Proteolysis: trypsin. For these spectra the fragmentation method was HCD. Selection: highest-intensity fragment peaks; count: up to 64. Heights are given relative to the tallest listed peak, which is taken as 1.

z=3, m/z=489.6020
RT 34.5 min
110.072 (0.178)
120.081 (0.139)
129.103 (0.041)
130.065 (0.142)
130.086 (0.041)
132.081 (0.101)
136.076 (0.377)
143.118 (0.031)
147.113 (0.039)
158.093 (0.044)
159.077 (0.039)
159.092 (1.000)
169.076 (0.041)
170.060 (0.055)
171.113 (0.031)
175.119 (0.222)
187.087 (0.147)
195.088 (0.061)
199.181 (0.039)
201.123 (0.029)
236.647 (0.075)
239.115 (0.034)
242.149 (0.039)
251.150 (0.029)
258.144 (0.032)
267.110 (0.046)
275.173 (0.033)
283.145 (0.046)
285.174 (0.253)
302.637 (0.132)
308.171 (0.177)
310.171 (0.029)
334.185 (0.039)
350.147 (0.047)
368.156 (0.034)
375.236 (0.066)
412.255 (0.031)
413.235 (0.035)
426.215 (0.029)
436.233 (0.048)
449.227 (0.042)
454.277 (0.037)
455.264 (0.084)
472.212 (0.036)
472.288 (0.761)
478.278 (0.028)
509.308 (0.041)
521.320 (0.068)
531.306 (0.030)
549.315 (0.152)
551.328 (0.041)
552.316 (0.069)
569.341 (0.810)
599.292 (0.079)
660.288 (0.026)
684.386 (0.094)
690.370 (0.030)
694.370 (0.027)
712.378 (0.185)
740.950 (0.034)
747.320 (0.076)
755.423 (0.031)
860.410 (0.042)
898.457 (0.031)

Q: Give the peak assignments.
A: 159.09: imm. W; 569.34: y5; 472.29: y4; 136.08: imm. Y; 285.17: y5++; 175.12: y1; 712.38: b7; 110.07: imm. H; 308.17: b3; 549.32: b6; 684.39: a7; 455.26: y4-NH3; 236.65: y4++; 552.32: y5-NH3; 521.32: a6; 375.24: y3; 195.09: internal GH; 350.15: internal YW; 158.09: y1-NH3; 551.33: y5-H2O; 242.15: internal LGA; 454.28: y4-H2O; 171.11: b2; 755.42: y6; 898.46: b8; 143.12: a2; 531.31: b6-H2O; 201.12: internal SL; 251.15: internal HL; 478.28: b5; 694.37: b7-H2O

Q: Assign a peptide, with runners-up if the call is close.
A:
1. LGHLGAYWPPSLR: 0.99

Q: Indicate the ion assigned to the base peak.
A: m/z 159.092 is due to imm. W, that is, the immonium ion of tryptophan.

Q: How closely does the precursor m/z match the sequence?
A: The m/z should be 489.6016 in theory, so the error is +0.8 ppm.

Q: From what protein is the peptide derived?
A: Expressed conserved protein (EmuJ_000412500, A0A068Y422), residues 95 to 107.

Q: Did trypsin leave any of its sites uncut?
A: None were missed.